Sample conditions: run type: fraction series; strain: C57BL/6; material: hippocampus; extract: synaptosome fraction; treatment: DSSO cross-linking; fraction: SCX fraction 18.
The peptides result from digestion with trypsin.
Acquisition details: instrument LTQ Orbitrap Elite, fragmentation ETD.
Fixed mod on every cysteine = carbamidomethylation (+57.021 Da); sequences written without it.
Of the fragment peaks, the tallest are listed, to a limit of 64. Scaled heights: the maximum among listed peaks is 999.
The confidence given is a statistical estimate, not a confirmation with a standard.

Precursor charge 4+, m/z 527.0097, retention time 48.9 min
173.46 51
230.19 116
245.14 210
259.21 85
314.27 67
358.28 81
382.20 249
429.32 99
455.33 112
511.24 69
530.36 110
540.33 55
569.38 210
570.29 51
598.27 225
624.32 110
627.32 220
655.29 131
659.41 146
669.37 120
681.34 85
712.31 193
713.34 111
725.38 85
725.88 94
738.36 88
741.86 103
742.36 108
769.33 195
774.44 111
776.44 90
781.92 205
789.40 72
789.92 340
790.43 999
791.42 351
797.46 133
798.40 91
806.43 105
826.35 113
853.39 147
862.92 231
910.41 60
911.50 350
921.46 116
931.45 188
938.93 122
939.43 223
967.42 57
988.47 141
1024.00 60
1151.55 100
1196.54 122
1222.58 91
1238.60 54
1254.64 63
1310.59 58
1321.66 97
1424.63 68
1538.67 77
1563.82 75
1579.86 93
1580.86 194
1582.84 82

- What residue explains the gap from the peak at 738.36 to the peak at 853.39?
  The separation is 115.03, consistent with aspartate (D) at residue mass 115.03.

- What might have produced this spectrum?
  IVKPNNNNMPGGDGGLEHNK
Confidence in the match: very strong, 99%

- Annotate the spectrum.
  c8 (911.50), z3 (382.20), c17(2+) (862.92), z12(2+) (598.27), z18(2+) isotope (939.43), c12(2+) (627.32), z2 (245.14), c5 (569.38), z15(2+) (769.33), z14(2+) (712.31), c18(2+) (931.45), z8 (853.39), c19(2+) (988.47), c7 (797.46), z13(2+) (655.29), z18(2+) (938.93), z12+H (1196.54), c2 (230.19), z16(2+) (826.35), c4 (455.33), z5 (624.32), c15(2+) isotope (742.36), c15(2+) (741.86), c16(2+) (798.40), z7 (738.36), z6 (681.34), c3 (358.28), z15+H (1538.67), z4 (511.24), z14+H (1424.63), z9 (910.41), z10 (967.42)